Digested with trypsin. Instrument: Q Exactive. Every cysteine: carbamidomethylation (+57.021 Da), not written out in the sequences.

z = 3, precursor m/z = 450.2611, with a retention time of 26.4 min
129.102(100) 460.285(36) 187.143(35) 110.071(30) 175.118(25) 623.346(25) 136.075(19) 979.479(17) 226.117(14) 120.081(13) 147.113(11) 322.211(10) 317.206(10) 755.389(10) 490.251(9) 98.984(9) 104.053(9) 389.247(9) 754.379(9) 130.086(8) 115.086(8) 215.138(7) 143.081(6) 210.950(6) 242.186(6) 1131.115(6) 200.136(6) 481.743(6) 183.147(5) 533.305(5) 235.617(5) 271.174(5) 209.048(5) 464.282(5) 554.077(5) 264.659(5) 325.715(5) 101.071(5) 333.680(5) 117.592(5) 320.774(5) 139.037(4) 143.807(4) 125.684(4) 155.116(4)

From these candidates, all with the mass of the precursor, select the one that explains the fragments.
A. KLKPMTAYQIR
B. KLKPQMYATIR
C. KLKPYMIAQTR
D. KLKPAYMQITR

KLKPQMYATIR, candidate B.

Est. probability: 99%
Annotated peaks: y1 (175.118), y3 (389.247), y4 (460.285), y5 (623.346), y6 (754.379), y8 2+ (490.251), b2 (242.186), y2-NH3 (271.174), y8-NH3 2+ (481.743), immonium Q (101.071), immonium M (104.053), immonium Y (136.075)